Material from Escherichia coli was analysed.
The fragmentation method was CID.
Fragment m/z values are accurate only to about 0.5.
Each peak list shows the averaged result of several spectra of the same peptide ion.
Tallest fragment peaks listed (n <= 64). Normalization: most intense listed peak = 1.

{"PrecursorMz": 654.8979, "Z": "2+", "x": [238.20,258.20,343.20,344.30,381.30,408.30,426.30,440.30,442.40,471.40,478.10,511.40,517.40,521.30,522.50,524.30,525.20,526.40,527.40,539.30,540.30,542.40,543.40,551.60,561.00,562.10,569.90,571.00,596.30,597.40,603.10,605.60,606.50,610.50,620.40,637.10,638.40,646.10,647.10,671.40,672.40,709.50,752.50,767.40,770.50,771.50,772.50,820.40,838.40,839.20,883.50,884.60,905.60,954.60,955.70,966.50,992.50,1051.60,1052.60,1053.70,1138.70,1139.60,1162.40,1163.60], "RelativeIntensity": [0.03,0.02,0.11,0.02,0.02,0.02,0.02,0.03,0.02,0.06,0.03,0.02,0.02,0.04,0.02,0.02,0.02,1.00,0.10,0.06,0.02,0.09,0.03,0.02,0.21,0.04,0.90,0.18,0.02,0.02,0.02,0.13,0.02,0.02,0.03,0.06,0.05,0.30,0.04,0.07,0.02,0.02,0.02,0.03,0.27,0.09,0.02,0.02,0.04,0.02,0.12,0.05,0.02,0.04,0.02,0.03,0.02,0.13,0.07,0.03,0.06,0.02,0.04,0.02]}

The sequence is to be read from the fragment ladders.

The precursor's neutral mass is 1307.781 Da, given m/z 654.8979 and charge 2+.

y series, reading in from the C-terminus, initial value water plus a proton (19.018):
y? 343.20: +324.18 = a gap (residues unknown)
y? 471.40: +128.20 = K/Q
y? 542.40: +71.00 = A
y? 671.40: +129.00 = E
y? 770.50: +99.10 = V
y? 883.50: +113.00 = L/I
y? 954.60: +71.10 = A
y? 1051.60: +97.00 = P
y? 1138.70: +87.10 = S
The last y ion falls 170.09 short of MH+, which corresponds to a gap that fits A + V, or G + L/I (order open)

b ions in order from the N-terminus, measured from a proton (1.007):
b? 258.20: +257.19 = a gap that fits A + W, or E + K/Q, or R + T (order open)
b? 426.30: +168.10 = a gap that fits A + P (order open)
b? 539.30: +113.00 = L/I
b? 638.40: +99.10 = V
b? 767.40: +129.00 = E
b? 838.40: +71.00 = A
b? 966.50: +128.10 = K/Q
The whole peptide (MH+ - H2O) lies 324.28 above the last b ion, matching a gap (residues unknown)

Combined: {170.09}SPALVEA(K/Q){324.18}. These steps give only the mass of each gap. Leu and Ile weigh the same, so both are written L.

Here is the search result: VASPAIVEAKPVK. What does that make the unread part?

170.09: VA, 170.106 by calculation
324.18: PVK, 324.216 by calculation
Whole peptide: calculated 1307.781 Da, measured 1307.781.

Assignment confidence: 0.99
Labelled peaks:
b_3	258.20
y_3	343.20
b_5	426.30
y_8 2+	442.40
y_4	471.40
b_6-H2O	521.30
y_10 2+	526.40
b_6	539.30
b_6 iso1	540.30
y_5	542.40
y_5 iso1	543.40
y_11-H2O 2+	561.00
y_11 2+	569.90
y_12 2+	605.60
b_7-H2O	620.40
b_7	638.40
parent-H2O 2+	646.10
y_6	671.40
y_6 iso1	672.40
y_7-H2O	752.50
b_8	767.40
y_7	770.50
y_7 iso1	771.50
b_9-H2O	820.40
b_9	838.40
y_8	883.50
y_8 iso1	884.60
y_9	954.60
y_9 iso1	955.70
b_10	966.50
y_10	1051.60
y_10 iso1	1052.60
y_11	1138.70
y_11 iso1	1139.60